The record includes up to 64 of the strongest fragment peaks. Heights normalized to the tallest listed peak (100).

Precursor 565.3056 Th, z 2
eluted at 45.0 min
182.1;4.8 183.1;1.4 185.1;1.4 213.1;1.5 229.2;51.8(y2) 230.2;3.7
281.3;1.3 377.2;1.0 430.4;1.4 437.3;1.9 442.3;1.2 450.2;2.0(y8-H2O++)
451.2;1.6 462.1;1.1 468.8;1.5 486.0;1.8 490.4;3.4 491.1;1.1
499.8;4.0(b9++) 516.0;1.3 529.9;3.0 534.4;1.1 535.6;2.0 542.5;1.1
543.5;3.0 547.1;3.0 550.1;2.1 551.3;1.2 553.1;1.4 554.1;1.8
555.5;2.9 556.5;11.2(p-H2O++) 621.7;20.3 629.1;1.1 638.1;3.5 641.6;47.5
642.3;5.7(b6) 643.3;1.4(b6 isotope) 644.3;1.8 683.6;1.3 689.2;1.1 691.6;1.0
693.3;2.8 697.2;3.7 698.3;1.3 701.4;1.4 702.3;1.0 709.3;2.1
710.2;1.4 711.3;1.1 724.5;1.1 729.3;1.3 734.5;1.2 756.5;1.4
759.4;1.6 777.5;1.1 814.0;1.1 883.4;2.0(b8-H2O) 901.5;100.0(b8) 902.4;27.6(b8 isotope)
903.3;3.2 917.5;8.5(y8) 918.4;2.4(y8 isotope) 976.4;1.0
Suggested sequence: VLSADRC[Carbamidomethyl]VPL - secure
Modifications: carbamidomethylation on C7
Calculated mass: 1128.5961 Da
Error: +0.5 ppm
Matched intensity: 58%
Bond coverage: 4 of 9
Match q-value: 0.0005
Protein: IgGFc-binding protein (FCGBP, Q9Y6R7)
Organism: Homo sapiens
Precursor neutral mass: 1128.597 Da

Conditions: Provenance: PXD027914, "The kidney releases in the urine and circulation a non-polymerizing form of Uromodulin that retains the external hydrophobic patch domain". Sample species: Homo sapiens. Sample details: method: Orbitrap Fusion Lumos, chymotrypsin digest, CID. enzyme=chymotrypsin. Method used for fragmentation: CID. Fragment masses are of low resolution, good to about 0.5 m/z.